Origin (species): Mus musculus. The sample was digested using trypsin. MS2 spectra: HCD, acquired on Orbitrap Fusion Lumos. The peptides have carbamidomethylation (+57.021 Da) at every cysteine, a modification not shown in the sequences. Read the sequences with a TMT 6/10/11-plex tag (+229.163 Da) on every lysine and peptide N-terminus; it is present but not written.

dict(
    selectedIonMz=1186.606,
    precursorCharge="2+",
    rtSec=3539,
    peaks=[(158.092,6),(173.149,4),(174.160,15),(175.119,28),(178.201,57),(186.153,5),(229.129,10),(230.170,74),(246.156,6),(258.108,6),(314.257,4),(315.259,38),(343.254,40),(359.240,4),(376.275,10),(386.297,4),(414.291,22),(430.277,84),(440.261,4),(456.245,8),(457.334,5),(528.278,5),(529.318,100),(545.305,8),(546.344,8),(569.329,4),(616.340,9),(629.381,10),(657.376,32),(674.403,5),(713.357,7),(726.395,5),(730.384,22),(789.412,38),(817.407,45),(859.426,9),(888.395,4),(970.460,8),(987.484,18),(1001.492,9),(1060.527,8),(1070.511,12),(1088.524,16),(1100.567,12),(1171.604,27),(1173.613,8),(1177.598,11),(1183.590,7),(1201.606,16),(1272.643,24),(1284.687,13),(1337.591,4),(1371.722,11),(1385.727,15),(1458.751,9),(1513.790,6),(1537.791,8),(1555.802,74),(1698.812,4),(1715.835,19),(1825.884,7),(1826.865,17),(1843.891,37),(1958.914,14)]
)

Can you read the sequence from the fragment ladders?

For precursor m/z 1186.606 and charge 2+: neutral mass 2371.197 Da.

y fragments, read from the C-terminus, starting with one water and one proton (19.018):
y1 175.119: +156.101 = R
y2 246.156: +71.037 = A
y3 359.240: +113.084 = L/I
y4 430.277: +71.037 = A
y5 545.305: +115.028 = tentatively D
y6 616.340: +71.035 = A
y7 730.384: +114.044 = N
y8 859.426: +129.042 = E
y9 987.484: +128.058 = Q
y10 1100.567: +113.083 = L/I
y11 1171.604: +71.037 = A
y12 1284.687: +113.083 = L/I
y13 1371.722: +87.035 = S
y14 1458.751: +87.029 = S
y15 1555.802: +97.051 = P
y16 1715.835: +160.033 = C(+57.02)
y17 1843.891: +128.056 = Q
y18 1958.914: +115.023 = D
Between the last y ion and the whole peptide (MH+): 413.29 = possibly A + L/I, after taking off the terminal +229.16 (order not shown)

In the b series, reading runs from the N-terminus and begins at a proton (1.007):
b1 343.254: +342.247 = L/I with the terminal +229.16
b2 414.291: +71.037 = A
b3 529.318: +115.027 = D
b4 657.376: +128.058 = Q
b5 817.407: +160.031 = C(+57.02)
b7 1001.492: +184.085 = possibly P + S (order not shown)
b8 1088.524: +87.032 = S
b9 1201.606: +113.082 = L/I
b10 1272.643: +71.037 = A
b11 1385.727: +113.084 = L/I
b12 1513.790: +128.063 = Q

So far the sequence reads LADQCPSSLALQENA(115.028 Da)ALAR, with masses in place of the unread parts. I and L are not distinguished.

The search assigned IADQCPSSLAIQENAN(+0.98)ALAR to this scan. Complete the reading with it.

115.028 = N(+0.98) (calculated 115.027)
Its calculated mass is 2371.200 Da, and the precursor gives 2371.197.

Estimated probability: 99%
Fragment annotation: y1-NH3 158.092, y1 175.119, y2-NH3 229.129, cleaved tag 230.170, y2 246.156, internal-QE 258.108, a1 315.259, b1 343.254, y3 359.240, a2 386.297, b2 414.291, y4 430.277, internal-PSSLA 456.245, y5-NH3 528.278, b3 529.318, y5 545.305, internal-PSSLAI 569.329, y6 616.340, a4 629.381, b4 657.376, y7-NH3 713.357, y7 730.384, a5 789.412, b5 817.407, y8 859.426, y9-NH3 970.460, y9 987.484, b7 1001.492, a8 1060.527, b8-H2O 1070.511, b8 1088.524, y10 1100.567, y11 1171.604, a9 1173.613, prec-H2O++ 1177.598, b9-H2O 1183.590, b9 1201.606, b10 1272.643, y12 1284.687, y13 1371.722, b11 1385.727, y14 1458.751, b12 1513.790, y15-H2O 1537.791, y15 1555.802, y16-NH3 1698.812, y16 1715.835, y17-H2O 1825.884, y17-NH3 1826.865, y17 1843.891, y18 1958.914